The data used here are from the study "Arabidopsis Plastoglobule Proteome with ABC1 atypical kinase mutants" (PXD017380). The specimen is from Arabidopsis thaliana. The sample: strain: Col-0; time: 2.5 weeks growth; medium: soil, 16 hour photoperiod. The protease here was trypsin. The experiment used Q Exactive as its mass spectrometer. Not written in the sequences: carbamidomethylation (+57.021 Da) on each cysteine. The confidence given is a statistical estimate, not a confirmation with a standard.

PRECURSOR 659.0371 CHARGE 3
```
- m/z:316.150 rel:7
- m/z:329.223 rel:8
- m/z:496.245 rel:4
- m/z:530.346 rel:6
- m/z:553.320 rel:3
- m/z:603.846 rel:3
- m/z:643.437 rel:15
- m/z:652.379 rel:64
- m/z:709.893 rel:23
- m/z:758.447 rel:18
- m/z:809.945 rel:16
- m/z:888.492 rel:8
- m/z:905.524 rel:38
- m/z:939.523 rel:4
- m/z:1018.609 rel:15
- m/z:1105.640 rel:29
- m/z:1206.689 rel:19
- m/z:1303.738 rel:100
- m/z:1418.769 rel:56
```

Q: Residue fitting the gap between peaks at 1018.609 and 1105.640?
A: The step is 87.031; serine (S) has residue mass 87.032 and matches it.

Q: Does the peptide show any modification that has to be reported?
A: No, none.

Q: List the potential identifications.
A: VTGVSIDPTSLFDIQVKR [99%]

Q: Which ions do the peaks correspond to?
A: 530.346: y4, 643.437: y5, 758.447: y6, 905.524: y7, 1018.609: y8, 1105.640: y9, 553.320: y9^2, 1206.689: y10, 603.846: y10^2, 1303.738: y11, 652.379: y11^2, 1418.769: y12, 709.893: y12^2, 809.945: y14^2, 888.492: y7-NH3, 316.150: internal SID

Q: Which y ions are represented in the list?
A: y4, y5, y6, y7, y8, y9, y10, y11, y12 and y14.

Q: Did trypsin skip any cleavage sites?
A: Missed sites: 1, after K17.

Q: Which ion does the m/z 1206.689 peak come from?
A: You are looking at y10 at m/z 1206.689, which corresponds to the last 10 residues (TSLFDIQVKR), charge 1+.

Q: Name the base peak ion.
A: m/z 1303.738 represents y11, namely the last 11 residues (PTSLFDIQVKR), charge 1+.